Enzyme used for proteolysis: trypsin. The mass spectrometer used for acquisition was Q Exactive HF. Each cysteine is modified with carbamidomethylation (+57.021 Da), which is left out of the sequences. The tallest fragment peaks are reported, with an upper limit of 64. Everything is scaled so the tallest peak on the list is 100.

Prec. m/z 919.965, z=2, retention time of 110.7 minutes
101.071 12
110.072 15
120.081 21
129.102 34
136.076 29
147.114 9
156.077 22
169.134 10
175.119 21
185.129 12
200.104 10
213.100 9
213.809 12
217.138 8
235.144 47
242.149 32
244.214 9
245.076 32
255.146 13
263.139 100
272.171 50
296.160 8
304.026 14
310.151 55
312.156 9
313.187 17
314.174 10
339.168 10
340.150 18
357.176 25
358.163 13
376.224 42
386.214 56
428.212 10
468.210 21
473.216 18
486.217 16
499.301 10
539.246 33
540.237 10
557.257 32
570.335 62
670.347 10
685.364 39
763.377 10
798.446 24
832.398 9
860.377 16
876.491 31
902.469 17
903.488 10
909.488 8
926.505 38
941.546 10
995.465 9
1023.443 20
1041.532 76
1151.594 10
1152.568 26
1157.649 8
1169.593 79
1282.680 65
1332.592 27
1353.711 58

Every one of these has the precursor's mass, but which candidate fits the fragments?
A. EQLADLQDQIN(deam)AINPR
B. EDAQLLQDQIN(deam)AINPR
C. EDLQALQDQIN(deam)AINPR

Option C. b and y ion matches: 13 for A, 14 for B and 17 for C.

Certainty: 0.99
Ion assignments:
m/z 1169.593: y10
m/z 1041.532: y9
m/z 1282.680: y11
m/z 570.335: y5
m/z 1353.711: y12
m/z 386.214: y3
m/z 272.171: y2
m/z 685.364: y6
m/z 926.505: y8
m/z 539.246: b5-H2O
m/z 245.076: b2
m/z 557.257: b5
m/z 242.149: int LQ
m/z 1152.568: y10-NH3
m/z 357.176: int DLQ
m/z 798.446: y7
m/z 175.119: y1
m/z 468.210: b4-H2O
m/z 340.150: b3-H2O
m/z 313.187: int LQA
m/z 486.217: b4
m/z 358.163: b3
m/z 255.146: y2-NH3
m/z 101.071: imm. Q
m/z 185.129: int AL
m/z 499.301: y4
m/z 200.104: int QA
m/z 428.212: int DLQA
m/z 670.347: b6
m/z 909.488: y8-NH3